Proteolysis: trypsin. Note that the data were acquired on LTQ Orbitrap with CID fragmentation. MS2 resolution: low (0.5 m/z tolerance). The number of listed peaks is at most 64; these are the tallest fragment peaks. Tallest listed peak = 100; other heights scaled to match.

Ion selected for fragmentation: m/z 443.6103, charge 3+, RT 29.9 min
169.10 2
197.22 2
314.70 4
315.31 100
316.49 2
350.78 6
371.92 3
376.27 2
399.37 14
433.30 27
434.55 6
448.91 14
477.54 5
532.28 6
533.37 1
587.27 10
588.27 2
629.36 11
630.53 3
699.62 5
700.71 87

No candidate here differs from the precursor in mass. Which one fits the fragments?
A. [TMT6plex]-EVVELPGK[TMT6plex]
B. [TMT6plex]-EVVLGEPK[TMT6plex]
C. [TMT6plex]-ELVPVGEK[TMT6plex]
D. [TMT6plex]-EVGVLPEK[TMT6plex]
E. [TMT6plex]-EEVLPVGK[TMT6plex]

E ([TMT6plex]-EEVLPVGK[TMT6plex]).

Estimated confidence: 0.99
Marked peaks: y4++ 315.31, b4++ 350.78, y5++ 371.92, y1 376.27, b5++ 399.37, y2 433.30, b6++ 448.91, y3 532.28, y3 iso1 533.37, b3 587.27, b3 iso1 588.27, y4 629.36, y4 iso1 630.53